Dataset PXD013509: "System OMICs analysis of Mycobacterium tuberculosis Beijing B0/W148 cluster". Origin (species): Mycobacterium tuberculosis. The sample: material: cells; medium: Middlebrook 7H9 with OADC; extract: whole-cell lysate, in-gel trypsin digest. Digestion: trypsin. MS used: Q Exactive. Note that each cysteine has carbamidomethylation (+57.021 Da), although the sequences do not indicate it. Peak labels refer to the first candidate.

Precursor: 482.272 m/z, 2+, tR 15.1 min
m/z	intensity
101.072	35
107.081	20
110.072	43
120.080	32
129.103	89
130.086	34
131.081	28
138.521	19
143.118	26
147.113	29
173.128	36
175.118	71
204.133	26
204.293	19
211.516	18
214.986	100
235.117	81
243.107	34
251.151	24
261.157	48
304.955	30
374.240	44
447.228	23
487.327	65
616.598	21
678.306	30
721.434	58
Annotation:
147.113  y1+ +K
204.133  y2+ +G
261.157  y3+ +G
374.240  y4+ +L
487.327  y5+ +L
721.434  y7+ +PH
243.107  b3+ +AGN
129.103  y1-H2O+
130.086  y1-NH3+
101.072  a2+
110.072  imm H
Ranking:
1) AGNPHLLGGK | very high, 99%